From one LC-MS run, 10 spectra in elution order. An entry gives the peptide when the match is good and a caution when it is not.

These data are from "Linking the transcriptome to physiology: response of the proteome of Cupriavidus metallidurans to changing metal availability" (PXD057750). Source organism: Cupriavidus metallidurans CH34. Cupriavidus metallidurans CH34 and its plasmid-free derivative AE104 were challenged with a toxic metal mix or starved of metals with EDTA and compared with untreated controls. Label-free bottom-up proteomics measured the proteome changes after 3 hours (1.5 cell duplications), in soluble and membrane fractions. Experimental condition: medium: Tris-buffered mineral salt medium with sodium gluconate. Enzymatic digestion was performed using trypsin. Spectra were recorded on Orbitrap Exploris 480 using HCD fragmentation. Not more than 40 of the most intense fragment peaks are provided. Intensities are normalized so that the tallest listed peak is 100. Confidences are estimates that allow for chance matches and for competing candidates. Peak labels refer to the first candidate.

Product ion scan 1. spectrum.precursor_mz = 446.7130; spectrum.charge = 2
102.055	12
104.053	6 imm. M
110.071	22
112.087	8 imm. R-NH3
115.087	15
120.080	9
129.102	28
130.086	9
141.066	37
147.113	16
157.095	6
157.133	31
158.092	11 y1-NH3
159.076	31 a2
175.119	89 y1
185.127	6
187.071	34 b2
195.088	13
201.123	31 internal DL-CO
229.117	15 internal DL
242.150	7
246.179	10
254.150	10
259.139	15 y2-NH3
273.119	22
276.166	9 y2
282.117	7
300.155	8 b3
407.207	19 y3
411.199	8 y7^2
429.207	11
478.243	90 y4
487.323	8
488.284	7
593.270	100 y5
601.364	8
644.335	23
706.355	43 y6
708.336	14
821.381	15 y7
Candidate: ADLDAMTR (secure, 99%)
Calculated monoisotopic mass: 891.4120 Da; Intensity explained: 62%; Protein match: Ribonuclease PH (rph, Q1LQ38)

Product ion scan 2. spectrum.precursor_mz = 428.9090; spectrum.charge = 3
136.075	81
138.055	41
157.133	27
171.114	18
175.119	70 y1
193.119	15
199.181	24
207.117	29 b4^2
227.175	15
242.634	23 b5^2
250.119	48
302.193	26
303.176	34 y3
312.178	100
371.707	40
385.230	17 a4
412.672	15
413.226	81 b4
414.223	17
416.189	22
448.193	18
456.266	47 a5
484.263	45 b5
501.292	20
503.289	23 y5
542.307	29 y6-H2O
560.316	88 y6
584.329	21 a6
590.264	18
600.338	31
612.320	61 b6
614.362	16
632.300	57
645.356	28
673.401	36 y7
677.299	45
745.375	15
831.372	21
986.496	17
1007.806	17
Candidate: RGAQAQLGSLAGR (secure, 99%)
Calculated monoisotopic mass: 1283.7058 Da; Intensity explained: 43%; Protein match: 1-deoxy-D-xylulose 5-phosphate reductoisomerase (dxr, Q1LNF2)

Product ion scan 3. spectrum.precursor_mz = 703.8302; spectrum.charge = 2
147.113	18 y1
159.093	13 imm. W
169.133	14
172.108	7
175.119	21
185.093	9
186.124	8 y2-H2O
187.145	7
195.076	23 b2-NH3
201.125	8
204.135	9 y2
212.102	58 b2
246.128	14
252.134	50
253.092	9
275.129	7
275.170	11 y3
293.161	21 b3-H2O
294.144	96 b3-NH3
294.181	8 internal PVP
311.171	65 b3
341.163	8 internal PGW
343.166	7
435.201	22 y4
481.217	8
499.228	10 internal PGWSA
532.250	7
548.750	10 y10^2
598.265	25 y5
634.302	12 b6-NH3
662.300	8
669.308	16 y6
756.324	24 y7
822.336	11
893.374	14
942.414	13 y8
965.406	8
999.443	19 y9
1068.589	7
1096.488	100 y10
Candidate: NPVPGWSAYC(+57.02)AGK (secure, 99%)
Calculated monoisotopic mass: 1405.6449 Da; Intensity explained: 73%; Protein match: Short-chain alcohol dehydrogenases SDR (Rmet_1035, Q1LPK5)

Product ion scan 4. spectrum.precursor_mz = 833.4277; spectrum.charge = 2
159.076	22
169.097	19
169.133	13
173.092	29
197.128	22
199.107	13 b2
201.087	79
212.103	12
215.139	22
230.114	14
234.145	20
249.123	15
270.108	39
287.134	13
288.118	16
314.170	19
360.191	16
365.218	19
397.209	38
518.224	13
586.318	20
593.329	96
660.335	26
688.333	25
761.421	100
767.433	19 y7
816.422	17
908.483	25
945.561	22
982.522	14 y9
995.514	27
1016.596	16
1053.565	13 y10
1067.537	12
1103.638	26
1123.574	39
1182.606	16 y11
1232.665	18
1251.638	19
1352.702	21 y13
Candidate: TPDGIEATNPEGLVPR (probable, 90%)
Calculated monoisotopic mass: 1664.8370 Da; Intensity explained: 9%; Protein match: Delta-aminolevulinic acid dehydratase (hemB, Q1LI68)

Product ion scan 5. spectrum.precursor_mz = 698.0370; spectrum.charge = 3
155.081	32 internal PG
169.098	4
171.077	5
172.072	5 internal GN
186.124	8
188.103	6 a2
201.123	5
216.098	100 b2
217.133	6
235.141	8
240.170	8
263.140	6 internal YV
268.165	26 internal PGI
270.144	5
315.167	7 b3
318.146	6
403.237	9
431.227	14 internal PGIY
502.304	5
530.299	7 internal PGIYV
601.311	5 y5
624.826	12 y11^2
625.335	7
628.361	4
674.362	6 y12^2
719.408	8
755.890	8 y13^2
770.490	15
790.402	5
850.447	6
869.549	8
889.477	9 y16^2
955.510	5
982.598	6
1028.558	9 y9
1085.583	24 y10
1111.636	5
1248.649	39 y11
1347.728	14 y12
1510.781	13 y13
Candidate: TNVPGIYVYGGTIRPGNWK (probable, 90%)
Calculated monoisotopic mass: 2091.0902 Da; Intensity explained: 71%; Protein match: Dihydroxy-acid dehydratase (ilvD, Q1LJJ9)

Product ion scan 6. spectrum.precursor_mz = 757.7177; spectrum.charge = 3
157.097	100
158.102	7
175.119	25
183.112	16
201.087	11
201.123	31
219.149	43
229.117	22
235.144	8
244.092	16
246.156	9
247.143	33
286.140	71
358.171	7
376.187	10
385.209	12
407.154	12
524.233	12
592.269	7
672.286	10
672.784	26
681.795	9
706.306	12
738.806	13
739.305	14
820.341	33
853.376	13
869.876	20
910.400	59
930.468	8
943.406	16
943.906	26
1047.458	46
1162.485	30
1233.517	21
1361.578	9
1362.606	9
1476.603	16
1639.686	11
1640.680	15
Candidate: VSDQVIAGLMKDGSINTMYTK (uncertain, 60%)
Likely interfering peptide: GVEVFVYDQADHGFNC(+57.02)WAR (3+), giving b2 157.097, y1 175.119, y2 246.156, b3 286.140, b4 385.209, y4 592.269, y5 706.306, y6 853.376, y7 910.400, y8 1047.458, y9 1162.485, y10 1233.517, y11 1361.578, y12 1476.603

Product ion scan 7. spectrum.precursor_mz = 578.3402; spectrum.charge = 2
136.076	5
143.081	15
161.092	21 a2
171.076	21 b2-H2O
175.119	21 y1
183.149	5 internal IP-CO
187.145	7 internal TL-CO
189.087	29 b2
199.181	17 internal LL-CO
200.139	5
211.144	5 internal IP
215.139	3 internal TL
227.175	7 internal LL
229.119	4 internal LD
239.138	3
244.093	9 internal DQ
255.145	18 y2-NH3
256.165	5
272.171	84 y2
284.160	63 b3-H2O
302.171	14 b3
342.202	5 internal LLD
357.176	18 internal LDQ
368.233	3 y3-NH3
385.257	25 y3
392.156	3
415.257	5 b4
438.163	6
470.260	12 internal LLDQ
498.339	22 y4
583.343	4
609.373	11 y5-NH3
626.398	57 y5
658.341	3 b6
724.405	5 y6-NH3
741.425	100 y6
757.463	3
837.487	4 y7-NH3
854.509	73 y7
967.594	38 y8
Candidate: STLLDQLIPR (secure, 99%)
Calculated monoisotopic mass: 1154.6659 Da; Intensity explained: 94%; Protein match: Molybdopterin-guanine dinucleotide biosynthesis protein B (mobB, Q1LRF8)

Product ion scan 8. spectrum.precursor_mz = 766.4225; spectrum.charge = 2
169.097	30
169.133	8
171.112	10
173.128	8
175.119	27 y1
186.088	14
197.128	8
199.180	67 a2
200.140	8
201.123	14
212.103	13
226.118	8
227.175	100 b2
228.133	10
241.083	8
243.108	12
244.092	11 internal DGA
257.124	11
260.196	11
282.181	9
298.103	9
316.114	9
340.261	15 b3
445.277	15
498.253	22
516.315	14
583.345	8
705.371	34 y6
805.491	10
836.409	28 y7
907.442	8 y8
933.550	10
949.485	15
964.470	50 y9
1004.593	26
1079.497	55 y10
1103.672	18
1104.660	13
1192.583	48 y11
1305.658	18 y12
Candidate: ILILDGAMGTMIQR (secure, 99%)
Calculated monoisotopic mass: 1530.8262 Da; Intensity explained: 57%; Protein match: Methionine synthase (bhmT, Q1LSA3)

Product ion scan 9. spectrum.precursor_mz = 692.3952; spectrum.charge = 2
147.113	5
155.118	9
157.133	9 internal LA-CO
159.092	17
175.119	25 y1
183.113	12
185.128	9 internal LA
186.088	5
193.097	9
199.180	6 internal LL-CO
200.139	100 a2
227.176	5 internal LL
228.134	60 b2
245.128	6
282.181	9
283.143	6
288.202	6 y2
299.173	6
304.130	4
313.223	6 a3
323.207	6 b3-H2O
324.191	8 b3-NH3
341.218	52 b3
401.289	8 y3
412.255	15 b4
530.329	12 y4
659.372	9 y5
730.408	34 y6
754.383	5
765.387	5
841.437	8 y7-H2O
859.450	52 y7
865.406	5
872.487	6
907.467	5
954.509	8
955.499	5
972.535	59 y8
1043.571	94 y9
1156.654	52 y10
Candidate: NLLAIEAEELIR (secure, 99%)
Calculated monoisotopic mass: 1382.7769 Da; Intensity explained: 83%; Protein match: Dihydroxy-acid dehydratase (Rmet_5271, Q1LCJ6)

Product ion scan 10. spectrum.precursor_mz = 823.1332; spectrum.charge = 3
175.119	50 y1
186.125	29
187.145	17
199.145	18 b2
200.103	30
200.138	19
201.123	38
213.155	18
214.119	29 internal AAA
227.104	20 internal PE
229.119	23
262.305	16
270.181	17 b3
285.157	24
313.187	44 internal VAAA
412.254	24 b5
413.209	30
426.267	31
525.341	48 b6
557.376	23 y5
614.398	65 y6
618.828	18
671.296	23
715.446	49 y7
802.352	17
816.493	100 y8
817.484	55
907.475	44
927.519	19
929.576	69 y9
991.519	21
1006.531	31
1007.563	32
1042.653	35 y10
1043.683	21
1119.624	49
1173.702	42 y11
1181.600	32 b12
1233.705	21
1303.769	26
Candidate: VVAAALVSPEDEIMLITTGGVLIR (secure, 99%)
Calculated monoisotopic mass: 2466.3767 Da; Intensity explained: 50%; Protein match: DNA gyrase subunit A (gyrA, Q1LQH7)